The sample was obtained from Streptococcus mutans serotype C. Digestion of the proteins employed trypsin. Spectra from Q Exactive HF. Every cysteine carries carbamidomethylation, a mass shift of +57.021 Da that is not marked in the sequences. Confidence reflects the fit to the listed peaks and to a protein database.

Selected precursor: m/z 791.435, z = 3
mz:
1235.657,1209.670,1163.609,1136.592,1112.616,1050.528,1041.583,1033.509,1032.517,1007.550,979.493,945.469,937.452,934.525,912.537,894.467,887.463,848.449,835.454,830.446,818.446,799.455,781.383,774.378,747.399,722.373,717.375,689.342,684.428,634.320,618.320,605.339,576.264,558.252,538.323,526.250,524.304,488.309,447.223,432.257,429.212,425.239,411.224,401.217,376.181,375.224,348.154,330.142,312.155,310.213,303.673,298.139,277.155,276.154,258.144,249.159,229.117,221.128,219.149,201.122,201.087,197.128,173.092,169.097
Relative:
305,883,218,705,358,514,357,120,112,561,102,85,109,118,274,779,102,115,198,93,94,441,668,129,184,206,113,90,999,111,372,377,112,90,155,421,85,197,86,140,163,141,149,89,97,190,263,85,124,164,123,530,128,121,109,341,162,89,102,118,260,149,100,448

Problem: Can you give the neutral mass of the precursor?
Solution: 2371.283 Da, obtained as 3 × (m/z − 1.00728).

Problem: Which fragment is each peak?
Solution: 684.43 (y6), 1209.67 (y11), 298.14 (internal-PAE), 1050.53 (b9), 169.10 (internal-PA), 799.46 (y7), 526.25 (internal-PAEID), 605.34 (y11²⁺), 1112.62 (y10), 1041.58 (y9), 249.16 (a2), 912.54 (y8), 1163.61 (b10), 722.37 (b13-NH3²⁺), 488.31 (y4), 375.22 (y3), 747.40 (b6), 310.21 (internal-PVI), 229.12 (internal-ID), 538.32 (internal-PVIVE), 411.22 (internal-IPAE), 197.13 (internal-PV), 425.24 (internal-IDPV), 277.16 (b2), 312.16 (internal-DPV), 276.15 (y2), 1033.51 (b9-NH3), 201.12 (internal-ID-CO), 848.45 (b7), 1032.52 (b9-H2O), 634.32 (b5), 258.14 (y2-H2O), 979.49 (b8), 830.45 (b7-H2O)

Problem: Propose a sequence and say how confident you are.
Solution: YIDNKITMAIPAEIDPVIVEK
Estimated probability: 99%
Lower-ranked matches: nothing close
Likely also present: EAFVEIIYGEGISR (2+, m/z 791.91): 201.09 (b2), 348.15 (b3), 432.26 (y4), 447.22 (b4), 576.26 (b5), 618.32 (y6), 781.38 (y7), 894.47 (y8), 1007.55 (y9), 1136.59 (y10), 1235.66 (y11)